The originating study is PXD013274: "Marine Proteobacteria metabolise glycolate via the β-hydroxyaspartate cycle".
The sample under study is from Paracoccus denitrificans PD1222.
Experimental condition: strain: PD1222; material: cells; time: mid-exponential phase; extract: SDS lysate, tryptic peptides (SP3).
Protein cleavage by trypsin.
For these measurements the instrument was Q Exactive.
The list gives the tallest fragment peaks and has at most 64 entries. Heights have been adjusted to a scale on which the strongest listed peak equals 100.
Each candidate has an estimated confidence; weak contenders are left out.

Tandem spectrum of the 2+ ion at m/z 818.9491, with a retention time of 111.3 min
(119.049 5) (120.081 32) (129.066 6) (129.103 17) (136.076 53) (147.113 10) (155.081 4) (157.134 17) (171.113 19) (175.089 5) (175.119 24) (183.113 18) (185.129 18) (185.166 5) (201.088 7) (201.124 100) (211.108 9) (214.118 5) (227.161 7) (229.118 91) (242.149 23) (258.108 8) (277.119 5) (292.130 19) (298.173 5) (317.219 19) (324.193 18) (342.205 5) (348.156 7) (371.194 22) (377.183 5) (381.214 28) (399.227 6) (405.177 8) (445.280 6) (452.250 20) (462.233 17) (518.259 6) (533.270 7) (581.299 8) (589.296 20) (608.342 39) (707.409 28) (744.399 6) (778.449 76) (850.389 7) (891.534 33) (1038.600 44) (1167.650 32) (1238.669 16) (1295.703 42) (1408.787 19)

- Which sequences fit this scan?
  - EVLGAEFIAVYQAVK 0.99

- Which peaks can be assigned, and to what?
  201.124: a2
229.118: b2
778.449: y7
136.076: immonium Y
1038.600: y9
1295.703: y12
608.342: y5
891.534: y8
120.081: immonium F
1167.650: y10
381.214: b4-H2O
707.409: y6
242.149: int. LGA
371.194: int. LGAE
452.250: b5-H2O
317.219: y3
292.130: int. YQ
1408.787: y13
171.113: int. LG
324.193: b3-H2O
185.129: int. IA
129.103: y1-H2O
157.134: int. IA-CO
462.233: int. AVYQ
1238.669: y11
147.113: y1
211.108: b2-H2O
581.299: b6-H2O
258.108: int. GAE
405.177: int. GAEF
201.088: int. AE
348.156: int. AEF
399.227: b4
129.066: int. GA
445.280: y4
342.205: b3
277.119: int. EF

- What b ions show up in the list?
  b2, b3 and b4.